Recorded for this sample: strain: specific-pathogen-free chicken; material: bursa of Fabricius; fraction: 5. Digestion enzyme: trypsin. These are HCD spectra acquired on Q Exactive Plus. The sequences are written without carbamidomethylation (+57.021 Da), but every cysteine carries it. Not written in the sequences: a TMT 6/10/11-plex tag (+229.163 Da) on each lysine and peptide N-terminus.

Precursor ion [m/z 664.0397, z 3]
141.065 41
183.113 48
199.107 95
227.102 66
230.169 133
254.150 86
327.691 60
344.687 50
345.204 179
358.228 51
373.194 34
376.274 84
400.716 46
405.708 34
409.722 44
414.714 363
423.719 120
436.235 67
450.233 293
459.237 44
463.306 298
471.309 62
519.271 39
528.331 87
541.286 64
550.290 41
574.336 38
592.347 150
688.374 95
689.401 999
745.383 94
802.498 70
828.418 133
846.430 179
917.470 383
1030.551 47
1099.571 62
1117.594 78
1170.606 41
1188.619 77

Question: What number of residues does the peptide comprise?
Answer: Peptide length = 15 residues.

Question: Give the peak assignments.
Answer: 376.274 (y1 +K); 463.306 (y2 +S); 592.347 (y3 +E); 689.401 (y4 +P); 345.204 (y4^2); 358.228 (b1 +Q); 471.309 (b2 +L); 528.331 (b3 +G); 745.383 (b5 +CG); 846.430 (b6 +T); 917.470 (b7 +A); 1030.551 (b8 +L); 1117.594 (b9 +S); 1188.619 (b10 +A); 574.336 (y3-H2O); 828.418 (b6-H2O); 1099.571 (b9-H2O); 1170.606 (b10-H2O); 199.107 (int(PE-CO)); 227.102 (int(PE)); 230.169 (intact tag)

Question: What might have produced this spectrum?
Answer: QLGCGTALSALPESK - near certain, 99%

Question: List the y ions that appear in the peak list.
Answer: y1, y2, y3 and y4.

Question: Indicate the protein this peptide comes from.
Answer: Soluble scavenger receptor cysteine-rich domain-containing protein SSC5D (PIT54, A0A8V0XEL0), residues 327 to 341 (shared; other genes: 1).

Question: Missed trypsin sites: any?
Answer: No, none.

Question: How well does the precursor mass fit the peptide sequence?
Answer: The error is +0.1 ppm, given a calculated m/z of 664.0396.